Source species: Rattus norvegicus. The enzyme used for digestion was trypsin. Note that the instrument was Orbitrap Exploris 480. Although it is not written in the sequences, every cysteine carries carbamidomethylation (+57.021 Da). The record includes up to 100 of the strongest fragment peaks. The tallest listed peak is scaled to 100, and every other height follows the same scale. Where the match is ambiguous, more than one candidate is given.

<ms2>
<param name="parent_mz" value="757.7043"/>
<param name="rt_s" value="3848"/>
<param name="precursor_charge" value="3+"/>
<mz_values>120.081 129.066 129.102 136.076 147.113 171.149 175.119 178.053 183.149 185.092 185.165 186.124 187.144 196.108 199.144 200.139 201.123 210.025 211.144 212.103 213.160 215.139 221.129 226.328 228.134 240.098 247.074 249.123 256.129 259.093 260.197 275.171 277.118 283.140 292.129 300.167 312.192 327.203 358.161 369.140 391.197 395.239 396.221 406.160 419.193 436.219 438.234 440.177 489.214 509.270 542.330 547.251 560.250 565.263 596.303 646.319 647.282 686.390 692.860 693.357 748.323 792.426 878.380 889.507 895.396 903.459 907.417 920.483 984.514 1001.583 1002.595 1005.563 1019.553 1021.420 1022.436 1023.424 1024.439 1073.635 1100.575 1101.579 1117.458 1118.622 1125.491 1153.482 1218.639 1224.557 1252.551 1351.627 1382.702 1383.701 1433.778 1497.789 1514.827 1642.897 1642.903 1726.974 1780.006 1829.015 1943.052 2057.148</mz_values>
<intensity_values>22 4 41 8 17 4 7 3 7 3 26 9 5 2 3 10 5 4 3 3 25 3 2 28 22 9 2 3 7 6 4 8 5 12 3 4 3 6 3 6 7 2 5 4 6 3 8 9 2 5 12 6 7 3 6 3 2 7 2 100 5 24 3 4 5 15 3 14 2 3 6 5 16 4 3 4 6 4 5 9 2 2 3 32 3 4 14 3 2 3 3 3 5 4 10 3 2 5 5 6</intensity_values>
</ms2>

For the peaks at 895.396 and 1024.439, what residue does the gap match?
The step is 129.043; glutamate (E) has residue mass 129.043 and matches it.

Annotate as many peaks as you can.
147.113 y_1+ | 275.171 y_2+ | 438.234 y_3+ | 509.270 y_4+ | 596.303 y_5+ | 693.357 y_6+ | 792.426 y_7+ | 920.483 y_8+ | 1019.553 y_9+ | 1118.622 y_10+ | 247.074 b_2+ | 489.214 b_4+ | 560.250 b_5+ | 647.282 b_6+ | 748.323 b_7+ | 895.396 b_8+ | 1024.439 b_9+ | 1153.482 b_10+ | 1252.551 b_11+ | 1351.627 b_12+ | 129.102 y_1-H2O+ | 903.459 y_8-NH3+ | 1125.491 a_10+ | 1224.557 a_11+ | 171.149 internal VV-CO | 185.092 internal PS | 199.144 internal VV | 200.139 internal VQ-CO | 221.129 internal TF-CO | 228.134 internal VQ | 249.123 internal TF | 256.129 internal PSA | 259.093 internal EE | 277.118 internal FE | 292.129 internal YQ | 327.203 internal VVQ | 358.161 internal EEV | 406.160 internal FEE | 419.193 internal PSAY | 547.251 internal PSAYQ | 120.081 F immonium | 136.076 Y immonium

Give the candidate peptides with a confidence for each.
#1 MDKNASTFEEVVQVPSAYQK | secure, 99%

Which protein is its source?
Src substrate cortactin (Cttn, Q66HL2), residues 280 to 299; number of other genes with the same peptide: 1.

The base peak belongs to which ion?
What appears at m/z 693.357 is y_6+, namely the last 6 residues (PSAYQK), charge 1+.